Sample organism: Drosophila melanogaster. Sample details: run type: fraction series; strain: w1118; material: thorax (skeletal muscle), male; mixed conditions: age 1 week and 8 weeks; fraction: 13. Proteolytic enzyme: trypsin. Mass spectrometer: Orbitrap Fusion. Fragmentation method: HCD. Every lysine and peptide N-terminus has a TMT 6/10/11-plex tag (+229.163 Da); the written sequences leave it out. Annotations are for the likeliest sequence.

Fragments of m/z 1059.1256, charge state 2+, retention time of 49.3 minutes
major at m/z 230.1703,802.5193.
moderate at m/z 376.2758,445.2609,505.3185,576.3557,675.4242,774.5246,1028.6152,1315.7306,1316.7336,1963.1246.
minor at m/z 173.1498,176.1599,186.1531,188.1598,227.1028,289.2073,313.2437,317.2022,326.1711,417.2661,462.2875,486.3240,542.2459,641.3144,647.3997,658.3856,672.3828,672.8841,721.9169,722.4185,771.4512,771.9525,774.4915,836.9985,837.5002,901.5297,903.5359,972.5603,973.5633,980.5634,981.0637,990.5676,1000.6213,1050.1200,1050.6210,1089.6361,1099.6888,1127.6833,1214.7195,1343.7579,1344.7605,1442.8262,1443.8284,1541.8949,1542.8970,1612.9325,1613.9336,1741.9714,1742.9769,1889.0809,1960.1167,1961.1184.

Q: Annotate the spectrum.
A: 376.2758 (y1+ +K), 505.3185 (y2+ +E), 576.3557 (y3+ +A), 675.4242 (y4+ +V), 774.4915 (y5+ +V), 903.5359 (y6+ +E), 990.5676 (y7+ +S), 1089.6361 (y8+ +V), 1315.7306 (y10+ +PE), 836.9985 (y11++ +K), 317.2022 (b1+ +S), 445.2609 (b2+ +Q), 802.5193 (b3+ +K), 1028.6152 (b5+ +PE), 1127.6833 (b6+ +V), 1214.7195 (b7+ +S), 1343.7579 (b8+ +E), 672.3828 (b8++), 1442.8262 (b9+ +V), 721.9169 (b9++), 1541.8949 (b10+ +V), 771.4512 (b10++), 1612.9325 (b11+ +A), 1741.9714 (b12+ +E), 972.5603 (y7-H2O+), 289.2073 (a1+), 417.2661 (a2+), 774.5246 (a3+), 1000.6213 (a5+), 1099.6888 (a6+), 1050.1200 (precursor-H2O++), 1050.6210 (precursor-NH3++), 227.1028 (internal PE), 326.1711 (internal PEV), 486.3240 (internal QK), 542.2459 (internal PEVSE), 641.3144 (internal PEVSEV), 230.1703 (whole tag), 672.8841 (b8++ M+1), 722.4185 (b9++ M+1), 771.9525 (b10++ M+1), 837.5002 (y11++ M+1), 973.5633 (y7-H2O+ M+1), 1316.7336 (y10+ M+1), 1344.7605 (b8+ M+1), 1443.8284 (b9+ M+1), 1542.8970 (b10+ M+1), 1613.9336 (b11+ M+1), 1742.9769 (b12+ M+1)

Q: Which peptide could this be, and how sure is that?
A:
  SQKPEVSEVVAEK (99%)

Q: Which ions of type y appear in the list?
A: y1, y2, y3, y4, y5, y6, y7, y8, y10 and y11.

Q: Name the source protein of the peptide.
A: Stretchin-Mlck, isoform U (Strn-Mlck, A0A0B4KG35), residues 2673 to 2685.

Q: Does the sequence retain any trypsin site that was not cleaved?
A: No site was missed.